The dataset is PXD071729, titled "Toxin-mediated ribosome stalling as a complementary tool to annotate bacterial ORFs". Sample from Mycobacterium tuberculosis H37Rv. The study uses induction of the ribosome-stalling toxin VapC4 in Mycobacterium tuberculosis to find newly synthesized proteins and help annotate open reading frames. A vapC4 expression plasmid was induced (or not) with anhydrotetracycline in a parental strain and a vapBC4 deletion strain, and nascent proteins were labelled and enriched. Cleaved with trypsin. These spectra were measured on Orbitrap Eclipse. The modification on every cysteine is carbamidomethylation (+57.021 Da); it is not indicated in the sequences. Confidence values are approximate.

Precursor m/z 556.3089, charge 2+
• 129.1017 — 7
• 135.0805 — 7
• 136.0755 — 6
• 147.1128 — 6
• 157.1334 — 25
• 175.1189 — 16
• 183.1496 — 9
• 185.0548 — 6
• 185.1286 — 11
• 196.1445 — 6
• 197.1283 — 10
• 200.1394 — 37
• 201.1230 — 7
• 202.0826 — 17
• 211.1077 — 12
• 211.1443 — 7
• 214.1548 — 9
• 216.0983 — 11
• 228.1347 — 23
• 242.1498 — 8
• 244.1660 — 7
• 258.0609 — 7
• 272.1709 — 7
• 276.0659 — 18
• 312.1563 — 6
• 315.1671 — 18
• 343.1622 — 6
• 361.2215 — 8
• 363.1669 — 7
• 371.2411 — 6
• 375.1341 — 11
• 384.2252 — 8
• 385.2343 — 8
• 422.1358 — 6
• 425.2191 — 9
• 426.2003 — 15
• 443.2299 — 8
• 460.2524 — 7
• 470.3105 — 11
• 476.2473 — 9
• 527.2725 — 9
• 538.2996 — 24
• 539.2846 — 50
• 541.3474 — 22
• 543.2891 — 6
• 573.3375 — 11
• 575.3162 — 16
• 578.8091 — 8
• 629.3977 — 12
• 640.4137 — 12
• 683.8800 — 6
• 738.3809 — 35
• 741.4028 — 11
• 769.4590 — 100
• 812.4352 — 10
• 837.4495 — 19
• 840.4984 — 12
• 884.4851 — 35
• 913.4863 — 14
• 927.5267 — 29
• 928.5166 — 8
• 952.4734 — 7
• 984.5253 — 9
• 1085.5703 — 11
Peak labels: {"175.12": "y1", "460.25": "y4", "573.34": "y5", "769.46": "y7", "385.23": "y7^2", "884.49": "y8", "228.13": "b2", "343.16": "b3", "539.28": "b5", "443.23": "y4-17", "211.11": "b2-17", "200.14": "a2", "315.17": "a3", "312.16": "internal-DPV"}
Suggested sequence: NLDPVLVGER (confidence 99%)
PTMs: none | Molecular formula: C48H82N14O16 | Calculated monoisotopic mass: 1110.6033 Da | Mass error: -0.1 ppm | Protein: Hydrogenobyrinate a,c-diamide synthase (cobB, P9WP97) | Position in protein: 60-69 | Species: Mycobacterium tuberculosis
Apparently also in the isolation window: ALSAEVAVVPR/2 at m/z 556.33, with b2 185.13, y2 272.17, y3 371.24, y4 470.31, y5 541.35, y6 640.41, y8 840.50, y9 927.53